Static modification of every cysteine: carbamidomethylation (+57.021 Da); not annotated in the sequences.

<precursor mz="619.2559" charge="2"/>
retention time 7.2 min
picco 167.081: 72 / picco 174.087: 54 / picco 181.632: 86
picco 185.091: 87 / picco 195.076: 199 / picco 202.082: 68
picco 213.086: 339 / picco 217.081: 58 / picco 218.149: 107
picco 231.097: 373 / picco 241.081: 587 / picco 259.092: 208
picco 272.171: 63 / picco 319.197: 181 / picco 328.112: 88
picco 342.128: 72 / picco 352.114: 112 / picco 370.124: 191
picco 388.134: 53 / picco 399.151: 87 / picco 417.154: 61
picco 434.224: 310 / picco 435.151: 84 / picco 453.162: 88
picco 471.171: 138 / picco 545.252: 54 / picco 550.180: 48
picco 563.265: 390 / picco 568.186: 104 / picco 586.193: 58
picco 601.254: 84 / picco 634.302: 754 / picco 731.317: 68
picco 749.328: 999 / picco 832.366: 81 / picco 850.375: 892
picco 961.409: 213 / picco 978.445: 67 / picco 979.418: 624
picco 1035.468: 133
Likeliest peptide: EEETDAEDTAK
Posterior probability: 99%
Close rivals: none in contention
Modifications: none; Share of listed intensity explained: 76%; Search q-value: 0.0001; Source protein: Chromatin structure-remodeling complex protein RSC6 (RSC6, P25632); Precursor neutral mass: 1236.497 Da; Order not fixed by the main ion series: A10-K11
Fragment ions: y2 (218.149), y3 (319.197), y4 (434.224), y5 (563.265), y6 (634.302), y7 (749.328), y8 (850.375), y9 (979.418), b2 (259.092), b3 (388.134), y5-H2O (545.252), y7-H2O (731.317), y8-H2O (832.366), y9-H2O (961.409), b2-H2O (241.081), b3-H2O (370.124), b4-H2O (471.171), b5-H2O (586.193), a2 (231.097), TD internal (217.081)

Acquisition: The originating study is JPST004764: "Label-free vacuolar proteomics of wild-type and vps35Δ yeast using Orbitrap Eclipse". The sample material stems from Saccharomyces cerevisiae. Conditions of this sample: strain: BY4741; material: isolated vacuoles; genotype: vps35 deletion; time: stationary phase. Enzyme: trypsin. MS instrument: Orbitrap Eclipse | fragmentation: HCD.